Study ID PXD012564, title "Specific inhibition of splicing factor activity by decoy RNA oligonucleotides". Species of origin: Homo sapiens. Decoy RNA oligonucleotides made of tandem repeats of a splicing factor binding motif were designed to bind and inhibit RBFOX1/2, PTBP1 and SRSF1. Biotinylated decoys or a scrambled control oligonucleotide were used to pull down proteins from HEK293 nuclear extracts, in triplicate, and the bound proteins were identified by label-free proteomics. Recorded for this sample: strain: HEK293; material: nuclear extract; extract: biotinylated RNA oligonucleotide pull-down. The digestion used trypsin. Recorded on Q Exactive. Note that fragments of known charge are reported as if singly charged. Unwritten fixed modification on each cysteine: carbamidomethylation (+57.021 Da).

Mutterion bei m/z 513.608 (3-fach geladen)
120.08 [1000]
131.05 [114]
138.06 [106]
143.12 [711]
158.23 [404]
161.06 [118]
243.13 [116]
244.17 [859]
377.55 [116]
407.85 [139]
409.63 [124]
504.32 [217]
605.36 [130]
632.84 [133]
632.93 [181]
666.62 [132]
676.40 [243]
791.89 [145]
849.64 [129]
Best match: GLLEESSFATLFPK
Confidence: high
Lower-ranked matches: none close
Elemental formula: C72H111N15O22
Calculated mass: 1537.8028 Da
Intensity explained: 62%
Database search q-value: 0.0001
Protein's organism: Homo sapiens
Measured neutral mass: 1537.802 Da
Residues the ladder does not order: G1-F8, L11-F12, P13-K14
Peak annotations: 120.08 is imm F | 143.12 is a2 | 244.17 is y2 | 504.32 is y4 | 605.36 is y5 | 676.40 is y6